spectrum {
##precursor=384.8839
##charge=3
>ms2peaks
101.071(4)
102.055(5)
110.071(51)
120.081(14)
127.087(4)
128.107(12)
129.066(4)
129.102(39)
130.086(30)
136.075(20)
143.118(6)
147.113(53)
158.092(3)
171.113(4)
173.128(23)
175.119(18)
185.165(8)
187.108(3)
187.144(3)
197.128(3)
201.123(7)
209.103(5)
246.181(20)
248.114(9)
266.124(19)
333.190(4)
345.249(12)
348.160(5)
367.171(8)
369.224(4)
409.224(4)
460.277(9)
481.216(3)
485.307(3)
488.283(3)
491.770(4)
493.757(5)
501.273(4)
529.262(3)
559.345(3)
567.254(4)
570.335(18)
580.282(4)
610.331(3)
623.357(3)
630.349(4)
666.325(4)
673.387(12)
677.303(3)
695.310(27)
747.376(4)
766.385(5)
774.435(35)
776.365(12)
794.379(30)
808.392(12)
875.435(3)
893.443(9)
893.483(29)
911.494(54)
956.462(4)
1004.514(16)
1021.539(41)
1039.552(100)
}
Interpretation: IGAHTNVDVVK [0.99]
Molecular formula: C50H85N15O16 | Calculated mass: 1151.6299 Da | Error: -0.0 ppm | Share of listed intensity explained: 66% | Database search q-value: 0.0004 | Stretches of unproven order: none
Peak identities:
ion	m/z
internal-GA-CO	101.071
imm. H	110.071
internal-GA	129.066
y1-H2O	129.102
y1-NH3	130.086
a2	143.118
y1	147.113
b2	171.113
y3++	173.128
internal-AH	209.103
y2	246.181
internal-GAH	266.124
y3	345.249
internal-GAHT	367.171
y4	460.277
y9++	491.770
y5	559.345
y6	673.387
y7	774.435
b8	808.392
y8-H2O	893.483
y8	911.494
y10-H2O	1021.539
y10	1039.552

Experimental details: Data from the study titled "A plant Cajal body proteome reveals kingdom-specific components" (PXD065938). The origin of the sample is Nicotiana benthamiana. Sample details: material: leaf nuclear fractions and isolated Cajal bodies; extract: fluorescence-activated sorted nuclei and particles, crosslink reversed; method: label-free, Orbitrap Exploris 480, top20 HCD; pooled peak list. Protease for the digest: trypsin. Processing: isotope clusters collapsed and converted to charge 1; other peaks left as measured.